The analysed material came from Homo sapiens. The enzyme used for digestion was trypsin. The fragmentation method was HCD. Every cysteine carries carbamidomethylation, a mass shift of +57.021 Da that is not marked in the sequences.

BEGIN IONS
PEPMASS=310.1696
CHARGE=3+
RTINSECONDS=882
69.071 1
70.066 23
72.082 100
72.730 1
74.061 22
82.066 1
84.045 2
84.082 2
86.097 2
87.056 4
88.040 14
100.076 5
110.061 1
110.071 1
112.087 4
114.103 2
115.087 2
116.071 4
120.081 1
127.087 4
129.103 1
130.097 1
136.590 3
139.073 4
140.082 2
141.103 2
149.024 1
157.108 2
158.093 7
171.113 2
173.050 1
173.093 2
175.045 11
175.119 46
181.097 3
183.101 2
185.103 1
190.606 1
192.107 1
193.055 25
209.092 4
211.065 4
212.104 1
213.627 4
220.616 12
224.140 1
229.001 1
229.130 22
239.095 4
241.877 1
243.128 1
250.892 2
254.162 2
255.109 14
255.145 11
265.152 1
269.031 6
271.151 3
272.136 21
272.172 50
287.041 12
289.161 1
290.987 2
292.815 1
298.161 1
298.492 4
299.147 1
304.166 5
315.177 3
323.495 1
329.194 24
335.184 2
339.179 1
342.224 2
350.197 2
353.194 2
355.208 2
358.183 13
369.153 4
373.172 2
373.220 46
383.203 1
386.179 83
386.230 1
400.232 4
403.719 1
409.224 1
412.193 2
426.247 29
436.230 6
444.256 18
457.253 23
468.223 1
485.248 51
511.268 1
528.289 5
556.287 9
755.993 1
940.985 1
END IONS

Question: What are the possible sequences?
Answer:
- DRNVATPR, probability 0.99

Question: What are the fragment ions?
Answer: Imm-P 70.07, Imm-V 72.08, Imm-T 74.06, Imm-N 87.06, a1 88.04, Imm-R-NH3 112.09, y2 2+ 136.59, y1-H2O 157.11, y1-NH3 158.09, int VA 171.11, int AT 173.09, y1 175.12, y4-H2O 2+ 213.63, b4 2+ 243.13, y2-H2O 254.16, b2-NH3 255.11, y2-NH3 255.15, int RN 271.15, b2 272.14, y2 272.17, precursor-H2O 3+ 304.17, y3-H2O 355.21, a3 358.18, b3-NH3 369.15, y3 373.22, b3 386.18, y4-H2O 426.25, y4 444.26, a4 457.25, b4-NH3 468.22, b4 485.25, a5 528.29, b5 556.29

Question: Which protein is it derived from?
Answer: Glycogen phosphorylase, brain form (PYGB, P11216), residues 43 to 50; it is shared, with other genes numbering 2.

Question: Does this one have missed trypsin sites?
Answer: 1 missed: after R2.

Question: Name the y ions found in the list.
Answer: y1, y2, y3 and y4.